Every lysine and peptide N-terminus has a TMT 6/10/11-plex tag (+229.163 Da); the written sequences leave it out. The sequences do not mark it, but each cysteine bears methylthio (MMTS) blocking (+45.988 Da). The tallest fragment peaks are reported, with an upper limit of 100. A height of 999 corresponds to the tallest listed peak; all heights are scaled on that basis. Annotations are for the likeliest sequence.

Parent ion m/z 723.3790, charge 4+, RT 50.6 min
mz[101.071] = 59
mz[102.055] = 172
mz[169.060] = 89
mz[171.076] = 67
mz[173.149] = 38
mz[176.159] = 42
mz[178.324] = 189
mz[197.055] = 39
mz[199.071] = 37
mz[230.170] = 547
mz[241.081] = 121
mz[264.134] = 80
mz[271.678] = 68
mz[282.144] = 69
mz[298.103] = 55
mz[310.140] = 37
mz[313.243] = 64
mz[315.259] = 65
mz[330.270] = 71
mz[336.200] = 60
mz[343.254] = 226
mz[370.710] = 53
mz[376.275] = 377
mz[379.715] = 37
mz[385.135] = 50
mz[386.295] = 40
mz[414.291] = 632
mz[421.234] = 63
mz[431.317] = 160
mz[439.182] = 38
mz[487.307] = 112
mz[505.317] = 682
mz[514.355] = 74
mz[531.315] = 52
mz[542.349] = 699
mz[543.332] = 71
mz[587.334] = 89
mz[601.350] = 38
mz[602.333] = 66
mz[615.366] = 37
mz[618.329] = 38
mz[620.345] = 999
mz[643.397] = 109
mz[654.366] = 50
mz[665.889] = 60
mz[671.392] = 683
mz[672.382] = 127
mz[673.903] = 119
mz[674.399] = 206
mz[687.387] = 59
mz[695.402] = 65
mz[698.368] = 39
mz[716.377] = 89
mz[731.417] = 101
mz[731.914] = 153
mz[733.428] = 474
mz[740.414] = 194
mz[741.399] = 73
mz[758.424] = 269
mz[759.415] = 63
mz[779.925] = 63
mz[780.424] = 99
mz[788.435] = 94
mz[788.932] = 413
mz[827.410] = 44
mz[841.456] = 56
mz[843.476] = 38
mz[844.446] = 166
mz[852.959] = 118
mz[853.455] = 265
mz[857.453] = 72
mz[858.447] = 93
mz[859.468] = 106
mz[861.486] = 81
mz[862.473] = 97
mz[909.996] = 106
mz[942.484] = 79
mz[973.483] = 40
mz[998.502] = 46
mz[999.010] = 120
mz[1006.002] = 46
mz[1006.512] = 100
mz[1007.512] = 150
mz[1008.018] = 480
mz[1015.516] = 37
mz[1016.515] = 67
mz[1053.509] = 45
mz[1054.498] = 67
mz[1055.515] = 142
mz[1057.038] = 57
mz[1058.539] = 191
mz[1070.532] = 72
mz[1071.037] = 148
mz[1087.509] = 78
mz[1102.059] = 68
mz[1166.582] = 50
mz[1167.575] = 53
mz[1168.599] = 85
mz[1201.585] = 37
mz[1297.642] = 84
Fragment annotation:
mz,ion
376.275,y1+ +K
505.317,y2+ +E
620.345,y3+ +D
733.428,y4+ +L
861.486,y5+ +Q
673.903,y7++ +KQ
731.417,y8++ +D
788.435,y9++ +N
852.959,y10++ +E
1016.515,y13++ +MD[Dehydrated]V
343.254,b1+ +L
414.291,b2+ +A
542.349,b3+ +Q
671.392,b4+ +E
758.424,b5+ +S
859.468,b6+ +T
1015.516,b14++
487.307,y2-H2O+
602.333,y3-H2O+
843.476,y5-H2O+
779.925,y9-NH3++
1007.512,y13-H2O++
1008.018,y13-NH3++
1058.539,y14-NH3++
1102.059,y15-NH3++
654.366,b4-NH3+
740.414,b5-H2O+
741.399,b5-NH3+
841.456,b6-H2O+
973.483,b7-NH3+
942.484,b13-H2O++
1006.512,b14-H2O++
1070.532,b15-H2O++
1071.037,b15-NH3++
315.259,a1+
386.295,a2+
514.355,a3+
643.397,a4+
587.334,int(NDK)
601.350,int(DKQ)
716.377,int(ENDK)
101.071,imm(Q)
102.055,imm(E)
230.170,cleaved tag
731.914,y8++ 13C
780.424,y9-NH3++ 13C
Match: LAQESTMD[Dehydrated]VENDKQQLDEK
Confidence in the match: 0.70
Not ruled out: LAQEST[Dehydrated]MDVENDKQQLDEK, 0.15; something unlisted, 0.15
Localization is not certain.
From protein: Myosin-1 (Myh1, Q5SX40); Position in protein: 1068-1086; Species: Mus musculus

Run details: Sample from Mus musculus. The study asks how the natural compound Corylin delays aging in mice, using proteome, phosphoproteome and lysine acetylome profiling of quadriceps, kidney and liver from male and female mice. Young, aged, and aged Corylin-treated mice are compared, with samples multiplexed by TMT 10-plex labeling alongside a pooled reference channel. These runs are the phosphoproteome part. Conditions of this sample: strain: C57BL/6J; material: quadriceps muscle; extract: TiO2 phosphopeptide enrichment (acetyl-lysine flow-through); sex: female; mixed groups: young, aged, aged + Corylin, pooled reference. Enzyme used for proteolysis: trypsin. The experiment used Orbitrap Fusion Lumos as its mass spectrometer.